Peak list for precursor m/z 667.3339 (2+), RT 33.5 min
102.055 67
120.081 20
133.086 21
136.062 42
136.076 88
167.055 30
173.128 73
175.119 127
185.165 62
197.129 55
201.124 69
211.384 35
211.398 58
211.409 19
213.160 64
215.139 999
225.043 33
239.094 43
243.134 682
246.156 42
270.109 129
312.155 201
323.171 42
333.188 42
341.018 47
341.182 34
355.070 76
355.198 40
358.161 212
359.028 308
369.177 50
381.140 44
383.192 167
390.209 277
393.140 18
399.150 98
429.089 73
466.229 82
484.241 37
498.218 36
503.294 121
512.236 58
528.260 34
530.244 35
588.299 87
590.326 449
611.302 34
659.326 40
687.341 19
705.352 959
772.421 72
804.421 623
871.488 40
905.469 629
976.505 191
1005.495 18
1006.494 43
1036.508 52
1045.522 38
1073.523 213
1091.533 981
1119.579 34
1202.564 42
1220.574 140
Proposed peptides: {"LES(fo)ATVDSLGSAR": 0.90}
Mass error: +0.8 ppm
Bond coverage: 12 of 12
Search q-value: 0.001
Protein match: Chaperonin GroEL 1 (groEL1, Q05972)
Organism: Synechocystis sp.
Neutral mass: 1332.653 Da
Order not shown by the fragments: none
Labelled peaks:
102.055: imm. E
173.128: int. TV-CO
175.119: y1
201.124: int. TV
215.139: a2
243.134: b2
246.156: y2
333.188: y3
358.161: b3
390.209: y4
503.294: y5
512.236: b5-H2O
530.244: b5
590.326: y6
611.302: b6-H2O
687.341: y7-H2O
705.352: y7
804.421: y8
905.469: y9
976.505: y10
1073.523: y11-H2O
1091.533: y11
1202.564: y12-H2O
1220.574: y12

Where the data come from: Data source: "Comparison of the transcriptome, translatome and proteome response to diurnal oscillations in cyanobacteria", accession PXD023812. Biological source: Synechocystis sp. PCC 6803 substr. GT-I. Conditions of this sample: strain: PCC 6803 substrain GT-I; material: cells; medium: BG-11; setting: turbidostat photobioreactor, artificial day-night light regime, 7% CO2. Proteins were subjected to digestion with trypsin. MS2 spectra: HCD, acquired on Q Exactive HF.